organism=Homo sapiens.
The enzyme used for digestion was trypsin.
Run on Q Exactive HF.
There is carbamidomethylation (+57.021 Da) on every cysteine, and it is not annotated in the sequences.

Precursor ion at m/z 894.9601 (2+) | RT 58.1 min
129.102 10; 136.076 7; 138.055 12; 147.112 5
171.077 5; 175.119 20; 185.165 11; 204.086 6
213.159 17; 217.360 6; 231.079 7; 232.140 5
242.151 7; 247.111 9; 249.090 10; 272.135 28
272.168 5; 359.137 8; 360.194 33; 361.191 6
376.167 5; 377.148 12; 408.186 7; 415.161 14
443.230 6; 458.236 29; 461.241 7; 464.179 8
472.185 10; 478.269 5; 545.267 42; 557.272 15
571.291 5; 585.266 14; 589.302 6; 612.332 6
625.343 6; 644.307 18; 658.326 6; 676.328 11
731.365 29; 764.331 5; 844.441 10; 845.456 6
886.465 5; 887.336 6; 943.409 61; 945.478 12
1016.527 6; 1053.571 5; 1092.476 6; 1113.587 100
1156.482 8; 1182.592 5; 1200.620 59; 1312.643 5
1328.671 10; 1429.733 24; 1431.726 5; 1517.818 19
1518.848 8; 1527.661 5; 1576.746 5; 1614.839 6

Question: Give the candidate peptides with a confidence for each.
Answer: IVM[Oxidation]TQSPATLSVSPGER
Assignment confidence: near certain, 99%

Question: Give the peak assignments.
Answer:
  175.119 y1
  185.165 a2
  213.159 b2
  231.079 internal M[Oxidation]T-18
  247.111 internal VM[Oxidation]
  249.090 internal M[Oxidation]T
  359.137 internal M[Oxidation]TQ-18
  360.194 b3
  377.148 internal M[Oxidation]TQ
  443.230 b4-18
  458.236 y4
  461.241 b4
  464.179 internal M[Oxidation]TQS
  545.267 y5
  571.291 b5-18
  589.302 b5
  612.332 b6-64
  658.326 b6-18
  676.328 b6
  731.365 y7
  844.441 y8
  945.478 b9
  1016.527 y10
  1113.587 y11
  1182.592 y12-18
  1200.620 y12
  1328.671 y13
  1429.733 y14
  1576.746 y15

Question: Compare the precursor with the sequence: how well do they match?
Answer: Compared with the calculated m/z (894.9617), the error amounts to -1.7 ppm.

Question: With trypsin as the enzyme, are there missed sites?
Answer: Count: 0.